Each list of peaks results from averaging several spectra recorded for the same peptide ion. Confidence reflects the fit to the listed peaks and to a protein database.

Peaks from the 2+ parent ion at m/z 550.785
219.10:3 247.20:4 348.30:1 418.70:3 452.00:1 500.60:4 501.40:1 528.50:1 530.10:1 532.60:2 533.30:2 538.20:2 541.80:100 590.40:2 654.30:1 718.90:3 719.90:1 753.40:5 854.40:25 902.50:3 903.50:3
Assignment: VFTYDQLSK (very strong, 99%)
Modified residues: none
Formula: C51H77N11O16
Calculated mass: 1099.5550 Da
Backbone bonds with an ion: 3 of 8
Species: Schizosaccharomyces pombe
Order not shown by the fragments: V1-F2, D5-K9
Ions assigned:
219.10,a(2)
247.20,b(2)
418.70,y(7)-H2O++
541.80,parent-H2O++
590.40,y(5)
753.40,y(6)
854.40,y(7)

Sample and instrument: Origin (species): Schizosaccharomyces pombe. The technique used to fragment the peptides was CID. Low-resolution MS/MS; allow 0.5 m/z on fragment masses.